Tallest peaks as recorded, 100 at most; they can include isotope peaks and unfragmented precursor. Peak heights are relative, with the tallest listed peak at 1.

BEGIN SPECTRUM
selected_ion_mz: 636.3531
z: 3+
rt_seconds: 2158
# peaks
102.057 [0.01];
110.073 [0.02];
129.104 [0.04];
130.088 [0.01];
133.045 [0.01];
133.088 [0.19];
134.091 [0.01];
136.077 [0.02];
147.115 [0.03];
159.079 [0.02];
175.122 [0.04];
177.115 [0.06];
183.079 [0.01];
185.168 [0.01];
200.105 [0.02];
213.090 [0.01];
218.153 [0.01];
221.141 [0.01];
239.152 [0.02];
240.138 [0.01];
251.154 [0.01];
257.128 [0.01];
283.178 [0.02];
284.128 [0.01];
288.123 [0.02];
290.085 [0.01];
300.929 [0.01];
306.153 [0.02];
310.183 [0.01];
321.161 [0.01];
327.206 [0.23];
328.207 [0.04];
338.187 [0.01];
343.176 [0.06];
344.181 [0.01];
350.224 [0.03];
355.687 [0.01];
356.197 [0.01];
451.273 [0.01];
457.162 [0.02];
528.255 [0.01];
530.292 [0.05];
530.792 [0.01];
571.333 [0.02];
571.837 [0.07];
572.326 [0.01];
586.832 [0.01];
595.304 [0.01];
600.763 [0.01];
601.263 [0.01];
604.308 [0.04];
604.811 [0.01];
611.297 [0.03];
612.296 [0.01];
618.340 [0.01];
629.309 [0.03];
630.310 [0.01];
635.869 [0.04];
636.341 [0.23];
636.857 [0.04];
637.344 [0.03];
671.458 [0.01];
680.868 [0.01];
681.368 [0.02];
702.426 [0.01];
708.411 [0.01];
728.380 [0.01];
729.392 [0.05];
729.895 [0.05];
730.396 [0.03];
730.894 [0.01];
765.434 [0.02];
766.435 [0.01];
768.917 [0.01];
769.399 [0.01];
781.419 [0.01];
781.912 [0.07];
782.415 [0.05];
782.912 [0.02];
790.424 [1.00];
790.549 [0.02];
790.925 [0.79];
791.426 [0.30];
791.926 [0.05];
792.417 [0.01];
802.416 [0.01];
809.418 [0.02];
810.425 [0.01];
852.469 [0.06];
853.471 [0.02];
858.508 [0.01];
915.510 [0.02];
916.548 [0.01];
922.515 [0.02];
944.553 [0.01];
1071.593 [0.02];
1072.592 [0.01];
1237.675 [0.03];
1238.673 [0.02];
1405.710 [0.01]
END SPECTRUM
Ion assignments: y(1) +K (147.115), y(2) +A (218.153), y(12)++ (618.340), b(7) (729.392), b(10)++ +TTK (530.292), b(11)++ +L (586.832), y(1)-NH3 (130.088), prec+++ (636.341), b(10)++ iso1 (530.792), b(7) iso1 (730.396)
Possible identities:
- TLDKVN[Deamidated]GTTKLSEGLMAK 40%
Precursor neutral mass: 1906.037 Da

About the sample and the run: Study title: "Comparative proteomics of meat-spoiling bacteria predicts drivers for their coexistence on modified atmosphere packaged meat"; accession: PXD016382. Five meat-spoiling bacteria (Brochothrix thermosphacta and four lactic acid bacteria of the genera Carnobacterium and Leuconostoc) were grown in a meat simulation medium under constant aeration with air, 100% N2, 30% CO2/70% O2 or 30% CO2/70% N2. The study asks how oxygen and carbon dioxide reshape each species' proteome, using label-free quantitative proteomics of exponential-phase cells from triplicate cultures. Experimental condition: material: bacterial cells; medium: meat simulation medium; time: exponential growth phase. Digestion protease: trypsin. Fragmentation by HCD; spectra measured on Q Exactive HF-X.